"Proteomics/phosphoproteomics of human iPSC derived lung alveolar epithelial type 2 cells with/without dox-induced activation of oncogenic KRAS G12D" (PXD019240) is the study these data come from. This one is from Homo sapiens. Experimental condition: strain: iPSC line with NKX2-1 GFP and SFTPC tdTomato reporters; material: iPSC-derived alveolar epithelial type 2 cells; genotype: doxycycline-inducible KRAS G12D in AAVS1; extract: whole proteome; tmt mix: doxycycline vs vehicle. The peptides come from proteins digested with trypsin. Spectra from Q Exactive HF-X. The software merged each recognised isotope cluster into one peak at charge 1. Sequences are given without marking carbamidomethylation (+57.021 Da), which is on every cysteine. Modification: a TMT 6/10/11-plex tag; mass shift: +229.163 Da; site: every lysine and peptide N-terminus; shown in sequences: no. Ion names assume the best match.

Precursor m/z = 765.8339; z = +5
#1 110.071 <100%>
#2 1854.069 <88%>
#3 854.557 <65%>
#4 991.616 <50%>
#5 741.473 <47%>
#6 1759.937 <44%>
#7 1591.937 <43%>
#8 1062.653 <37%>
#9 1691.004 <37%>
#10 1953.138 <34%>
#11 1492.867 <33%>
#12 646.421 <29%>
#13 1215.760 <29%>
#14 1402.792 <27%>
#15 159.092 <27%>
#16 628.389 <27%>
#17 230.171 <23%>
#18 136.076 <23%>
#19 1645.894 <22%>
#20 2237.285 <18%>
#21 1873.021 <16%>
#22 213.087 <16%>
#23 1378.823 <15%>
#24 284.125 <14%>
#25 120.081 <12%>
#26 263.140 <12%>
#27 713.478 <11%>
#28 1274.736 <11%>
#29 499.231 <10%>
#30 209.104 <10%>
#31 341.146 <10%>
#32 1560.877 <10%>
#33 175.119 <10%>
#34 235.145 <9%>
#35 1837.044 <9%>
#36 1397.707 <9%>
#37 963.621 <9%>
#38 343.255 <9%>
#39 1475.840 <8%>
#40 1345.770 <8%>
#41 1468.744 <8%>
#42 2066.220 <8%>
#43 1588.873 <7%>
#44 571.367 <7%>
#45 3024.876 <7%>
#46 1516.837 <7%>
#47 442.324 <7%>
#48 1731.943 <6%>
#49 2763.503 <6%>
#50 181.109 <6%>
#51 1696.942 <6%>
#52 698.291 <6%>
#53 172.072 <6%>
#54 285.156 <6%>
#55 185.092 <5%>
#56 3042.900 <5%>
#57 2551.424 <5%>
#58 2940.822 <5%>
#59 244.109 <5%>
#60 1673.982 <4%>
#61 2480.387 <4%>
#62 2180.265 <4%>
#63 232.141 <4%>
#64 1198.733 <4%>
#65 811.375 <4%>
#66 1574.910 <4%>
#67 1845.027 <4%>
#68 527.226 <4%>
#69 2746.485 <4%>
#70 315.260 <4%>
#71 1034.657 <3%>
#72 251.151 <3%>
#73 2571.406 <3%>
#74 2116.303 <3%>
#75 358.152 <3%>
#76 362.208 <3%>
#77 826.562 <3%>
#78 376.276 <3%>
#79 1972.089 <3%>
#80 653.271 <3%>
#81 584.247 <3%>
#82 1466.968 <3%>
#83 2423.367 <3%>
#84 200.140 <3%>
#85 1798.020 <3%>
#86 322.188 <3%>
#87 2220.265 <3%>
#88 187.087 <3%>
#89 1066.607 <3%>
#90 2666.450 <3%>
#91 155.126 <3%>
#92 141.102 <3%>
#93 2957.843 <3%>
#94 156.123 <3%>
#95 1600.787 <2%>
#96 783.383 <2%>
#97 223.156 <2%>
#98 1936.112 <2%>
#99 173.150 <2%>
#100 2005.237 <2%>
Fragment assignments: 110.071 -> imm(H), 1854.069 -> y(11), 854.557 -> b(6), 991.616 -> b(7), 741.473 -> b(5), 1759.937 -> b(15), 1591.937 -> y(9), 1062.653 -> b(8), 1691.004 -> y(10), 1953.138 -> y(12), 1492.867 -> y(8), 646.421 -> y(3), 1215.760 -> y(6), 1402.792 -> b(12), 159.092 -> imm(W), 628.389 -> b(4), 230.171 -> cleaved tag, 136.076 -> imm(Y), 1645.894 -> b(14), 2237.285 -> y(15), 1873.021 -> b(16), 213.087 -> internal PD, 1378.823 -> y(7), 284.125 -> internal APD, 263.140 -> internal VY, 713.478 -> a(5), 1274.736 -> b(10), 209.104 -> internal HA, 341.146 -> internal PDAG, 1560.877 -> a(13), 175.119 -> y(1), 235.145 -> internal VY-CO, 1837.044 -> y(11)-NH3, 963.621 -> a(7), 343.255 -> b(1), 1475.840 -> y(8)-NH3, 1345.770 -> b(11), 2066.220 -> y(13), 1588.873 -> b(13), 571.367 -> b(3), 442.324 -> b(2), 1731.943 -> a(15), 2763.503 -> y(20), 181.109 -> internal HA-CO, 172.072 -> internal GN, 285.156 -> internal GNL, 185.092 -> internal PD-CO, 2551.424 -> y(18), 244.109 -> internal GW, 1673.982 -> y(10)-NH3, 2480.387 -> y(17), 2180.265 -> y(14), 1198.733 -> y(6)-NH3, 1574.910 -> y(9)-NH3, 1845.027 -> a(16), 527.226 -> internal PDAGW, 2746.485 -> y(20)-NH3, 315.260 -> a(1), 1034.657 -> a(8), 251.151 -> internal LH, 358.152 -> internal WGN, 362.208 -> internal VYV, 826.562 -> a(6), 1972.089 -> b(17), 584.247 -> internal PDAGWG, 2423.367 -> y(16), 322.188 -> internal LHA, 2220.265 -> y(15)-NH3, 2666.450 -> y(19), 223.156 -> internal LH-CO, 1936.112 -> y(12)-NH3
Best candidate: LVEGILHAPDAGWGNLVYVVNYPKDNKR
Conf.: almost certain
Other contenders: -
Monoisotopic mass: 3824.1346 Da; Cleavages seen: 24 of 27; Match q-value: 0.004; Protein: TAR DNA-binding protein 43 (TARDBP, Q13148); Order not shown by the fragments: P23-D25, N26-K27